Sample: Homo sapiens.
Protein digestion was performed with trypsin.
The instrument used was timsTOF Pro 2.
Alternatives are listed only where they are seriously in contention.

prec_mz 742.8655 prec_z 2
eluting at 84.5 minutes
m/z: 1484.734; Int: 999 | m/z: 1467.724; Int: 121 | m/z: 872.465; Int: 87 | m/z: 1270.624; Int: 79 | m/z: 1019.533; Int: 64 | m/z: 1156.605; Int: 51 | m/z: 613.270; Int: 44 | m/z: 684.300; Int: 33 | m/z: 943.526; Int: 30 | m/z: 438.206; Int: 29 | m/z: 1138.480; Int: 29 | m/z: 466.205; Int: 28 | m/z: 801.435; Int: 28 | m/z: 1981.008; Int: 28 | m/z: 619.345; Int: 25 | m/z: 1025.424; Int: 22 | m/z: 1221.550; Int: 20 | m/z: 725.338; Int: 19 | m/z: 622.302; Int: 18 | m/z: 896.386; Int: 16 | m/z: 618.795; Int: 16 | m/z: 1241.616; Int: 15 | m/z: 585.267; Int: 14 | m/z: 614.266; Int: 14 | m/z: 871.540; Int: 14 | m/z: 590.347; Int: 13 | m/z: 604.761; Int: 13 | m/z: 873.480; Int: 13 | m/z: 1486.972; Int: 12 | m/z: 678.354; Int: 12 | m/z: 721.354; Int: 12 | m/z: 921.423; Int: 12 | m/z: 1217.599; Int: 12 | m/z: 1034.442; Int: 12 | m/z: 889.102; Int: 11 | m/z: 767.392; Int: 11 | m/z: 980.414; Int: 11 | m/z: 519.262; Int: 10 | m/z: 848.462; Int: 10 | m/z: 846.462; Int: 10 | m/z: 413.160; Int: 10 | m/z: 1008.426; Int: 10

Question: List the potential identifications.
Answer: DVNHFAPDELTVK
Assignment confidence: 0.99

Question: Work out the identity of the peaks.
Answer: 438.206 -> a4, 466.205 -> b4, 613.270 -> b5, 684.300 -> b6, 801.435 -> y7, 872.465 -> y8, 896.386 -> b8, 1019.533 -> y9, 1025.424 -> b9, 1156.605 -> y10, 1221.550 -> b11-H2O, 1270.624 -> y11, 1484.734 -> p

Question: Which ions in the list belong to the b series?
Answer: b4, b5, b6, b8 and b9.

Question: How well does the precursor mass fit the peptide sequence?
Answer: The calculated m/z is 742.8726, so the error is -9.6 ppm.

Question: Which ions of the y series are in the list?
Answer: y7, y8, y9, y10 and y11.

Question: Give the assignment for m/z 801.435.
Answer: You are looking at y7 at m/z 801.435, which corresponds to the last 7 residues (PDELTVK), charge 1+.